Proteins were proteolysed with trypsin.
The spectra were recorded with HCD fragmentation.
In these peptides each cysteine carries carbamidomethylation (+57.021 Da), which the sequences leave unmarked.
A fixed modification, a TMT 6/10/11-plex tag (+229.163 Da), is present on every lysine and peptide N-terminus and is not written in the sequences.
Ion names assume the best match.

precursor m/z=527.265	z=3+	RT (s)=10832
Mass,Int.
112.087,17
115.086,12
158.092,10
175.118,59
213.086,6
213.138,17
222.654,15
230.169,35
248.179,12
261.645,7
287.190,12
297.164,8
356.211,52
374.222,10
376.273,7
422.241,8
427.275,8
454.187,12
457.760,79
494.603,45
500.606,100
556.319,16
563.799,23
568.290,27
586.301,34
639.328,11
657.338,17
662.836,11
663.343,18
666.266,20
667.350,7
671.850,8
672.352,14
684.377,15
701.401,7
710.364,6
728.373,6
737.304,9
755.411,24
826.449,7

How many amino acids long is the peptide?
A total of 12 residues.

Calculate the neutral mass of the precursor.
It comes to 1578.773 Da, via (m/z − 1.00728) × 3.

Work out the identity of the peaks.
y1 175.118
y3++ 222.654
y5 701.401
y7++ 422.241
y8++ 457.760
y10++ 563.799
b1 287.190
b2 454.187
b4 666.266
b5 737.304
y1-NH3 158.092
y3-NH3 427.275
y4-NH3 556.319
y5-NH3 684.377
y6-NH3 755.411
y7-NH3 826.449
b2-H3PO4 356.211
b4-H3PO4 568.290
b5-H3PO4 639.328
b6-H3PO4 710.364
precursor-H3PO4+++ 494.603
internal PD 213.086
imm(R-NH3) 112.087
cleaved tag 230.169

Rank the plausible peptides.
GS(+79.97)PDAAAQELRR
Estimated probability: 99%
Lower-ranked matches: none

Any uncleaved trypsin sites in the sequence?
Number missed: 1, directly after R11.

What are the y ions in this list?
y1, y3, y5, y7, y8 and y10.

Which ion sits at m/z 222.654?
It is y3++ at m/z 222.654: the last 3 residues (LRR), charge 2+.